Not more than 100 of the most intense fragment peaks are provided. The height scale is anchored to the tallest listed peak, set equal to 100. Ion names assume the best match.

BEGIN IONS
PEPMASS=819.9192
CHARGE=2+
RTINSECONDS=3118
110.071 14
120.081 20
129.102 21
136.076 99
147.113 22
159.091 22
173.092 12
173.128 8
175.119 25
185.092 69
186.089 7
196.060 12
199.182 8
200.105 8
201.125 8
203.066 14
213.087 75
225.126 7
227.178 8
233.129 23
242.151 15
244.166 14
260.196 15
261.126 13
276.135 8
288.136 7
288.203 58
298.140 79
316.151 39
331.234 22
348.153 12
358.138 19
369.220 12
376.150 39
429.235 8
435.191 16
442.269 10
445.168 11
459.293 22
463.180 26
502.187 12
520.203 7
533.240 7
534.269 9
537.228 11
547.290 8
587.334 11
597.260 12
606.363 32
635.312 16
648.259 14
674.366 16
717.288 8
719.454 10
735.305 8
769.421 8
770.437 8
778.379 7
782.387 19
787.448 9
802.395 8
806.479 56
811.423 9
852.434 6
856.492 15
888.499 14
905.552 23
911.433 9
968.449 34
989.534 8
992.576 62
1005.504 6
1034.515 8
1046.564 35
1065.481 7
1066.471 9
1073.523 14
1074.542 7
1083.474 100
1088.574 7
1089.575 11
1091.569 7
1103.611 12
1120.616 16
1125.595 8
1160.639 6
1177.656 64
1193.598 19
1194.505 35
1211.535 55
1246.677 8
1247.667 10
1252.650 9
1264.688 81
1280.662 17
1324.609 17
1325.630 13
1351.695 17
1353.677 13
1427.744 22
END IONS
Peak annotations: y1 +R = 175.119, y5 = 587.334, y6 +S = 674.366, y7 +L = 787.448, y8 +T = 888.499, y9 +T = 989.534, y10 +G = 1046.564, y12 +SF = 1280.662, y13 +A = 1351.695, b2 +WT = 288.136, Imm-F = 120.081, Imm-W = 159.091
Assignment: WTASFGTTLSPALMR
Reliability: probable, 90%
Next best: nothing close
Mods: none | Calculated monoisotopic mass: 1637.8236 Da | Precursor mass error: +0.2 ppm | Share of listed intensity explained: 10% | Bond coverage: 9 of 14 | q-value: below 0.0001 | Source protein: Transmembrane protease serine (LOC518437, E1BJM8) | Protein positions: 238-252 | Species: Bos taurus | Measured neutral mass: 1637.824 Da
Likely co-fragmented peptide: DPYSGQSVSLFQALK/2 at m/z 820.42, with y1 = 147.113, b2 = 213.087, y2 = 260.196, y3 = 331.234, b3 = 376.150, y4 = 459.293, b4 = 463.180, b5 = 520.203, y5 = 606.363, b6 = 648.259, y7 = 806.479, y9 = 992.576, y11 = 1177.656, y12 = 1264.688, y13 = 1427.744

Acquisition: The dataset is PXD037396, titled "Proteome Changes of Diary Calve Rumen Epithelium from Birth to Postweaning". Sample from Bos taurus. Experimental condition: strain: Holstein; material: rumen epithelium. The proteins had been digested by trypsin. The spectra come from Q Exactive HF, and fragmentation was by HCD.